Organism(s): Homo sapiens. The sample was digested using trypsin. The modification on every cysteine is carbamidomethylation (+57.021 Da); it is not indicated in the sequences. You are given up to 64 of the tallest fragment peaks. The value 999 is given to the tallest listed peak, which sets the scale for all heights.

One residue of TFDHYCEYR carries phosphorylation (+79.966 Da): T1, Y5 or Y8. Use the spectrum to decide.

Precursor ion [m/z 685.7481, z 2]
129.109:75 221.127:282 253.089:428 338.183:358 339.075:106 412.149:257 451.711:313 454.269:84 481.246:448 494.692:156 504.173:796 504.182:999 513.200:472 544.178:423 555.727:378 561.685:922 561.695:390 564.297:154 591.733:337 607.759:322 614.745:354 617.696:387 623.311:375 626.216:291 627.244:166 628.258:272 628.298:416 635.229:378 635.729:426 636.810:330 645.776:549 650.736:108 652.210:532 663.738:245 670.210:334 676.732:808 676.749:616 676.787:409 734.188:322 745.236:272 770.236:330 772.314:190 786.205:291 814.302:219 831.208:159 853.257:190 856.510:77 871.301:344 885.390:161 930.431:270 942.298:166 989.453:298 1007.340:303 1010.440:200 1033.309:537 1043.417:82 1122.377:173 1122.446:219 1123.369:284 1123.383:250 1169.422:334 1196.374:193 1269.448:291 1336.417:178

Y5, not Y8, is consistent with y2 at 338.183, y4 at 627.244 and b7 at 1033.309. Evidence: y6^2+ at 504.173, y7^2+ at 561.685 and y8^2+ at 635.229. Fits Y5. Does not fit T1. The modification lies on Y5, hence TFDHY(+79.97)CEYR.

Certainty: 99%
Ions assigned: a2 (221.127), y2 (338.183), y6^2+ (504.173), y7^2+ (561.685), y8-18^2+ (626.216), y4 (627.244), y8^2+ (635.229), y8^2+ isotope (635.729), prec-18^2+ (676.749), y5-17 (853.257), y6 (1007.340), b7 (1033.309), y7 (1122.377), b8 (1196.374), y8 (1269.448)